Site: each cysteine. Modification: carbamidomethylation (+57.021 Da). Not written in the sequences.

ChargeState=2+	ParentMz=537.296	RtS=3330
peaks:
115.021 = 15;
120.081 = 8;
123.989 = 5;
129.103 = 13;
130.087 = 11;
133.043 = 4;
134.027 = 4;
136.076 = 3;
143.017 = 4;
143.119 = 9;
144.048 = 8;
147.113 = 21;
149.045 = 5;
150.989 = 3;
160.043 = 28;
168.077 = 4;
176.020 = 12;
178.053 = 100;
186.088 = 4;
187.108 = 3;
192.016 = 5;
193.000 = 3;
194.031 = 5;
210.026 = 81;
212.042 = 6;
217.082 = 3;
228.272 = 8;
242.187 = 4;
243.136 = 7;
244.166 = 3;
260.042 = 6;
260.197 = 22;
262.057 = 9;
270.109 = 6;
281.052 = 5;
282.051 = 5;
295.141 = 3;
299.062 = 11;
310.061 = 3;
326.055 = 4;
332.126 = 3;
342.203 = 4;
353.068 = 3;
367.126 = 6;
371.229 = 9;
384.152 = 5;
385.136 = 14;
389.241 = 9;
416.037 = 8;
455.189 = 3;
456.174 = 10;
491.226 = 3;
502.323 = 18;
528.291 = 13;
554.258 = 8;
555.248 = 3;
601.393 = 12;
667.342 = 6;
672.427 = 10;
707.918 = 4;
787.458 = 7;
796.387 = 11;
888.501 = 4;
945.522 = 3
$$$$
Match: QGTDAVIEIK
Confidence: 0.99
Theoretical neutral mass: 1072.5764 Da | Intensity explained: 36% | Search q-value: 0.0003 | Stretches of unproven order: none
Peaks accounted for: 147.113 y1; 260.197 y2; 389.241 y3; 502.323 y4; 601.393 y5; 672.427 y6; 787.458 y7; 888.501 y8; 945.522 y9; 186.088 b2; 129.103 y1-H2O; 130.087 y1-NH3; 242.187 y2-H2O; 371.229 y3-H2O; 168.077 b2-H2O; 270.109 b3-NH3; 384.152 b4-H2O; 385.136 b4-NH3; 455.189 b5-H2O; 456.174 b5-NH3; 554.258 b6-H2O; 555.248 b6-NH3; 667.342 b7-H2O; 796.387 b8-H2O; 528.291 parent-H2O++; 342.203 int. VIE

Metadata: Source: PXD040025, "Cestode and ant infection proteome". In terms of species, the sample is from Temnothorax nylanderi. The protease used was trypsin. Spectra from Q Exactive HF, fragmentation method HCD.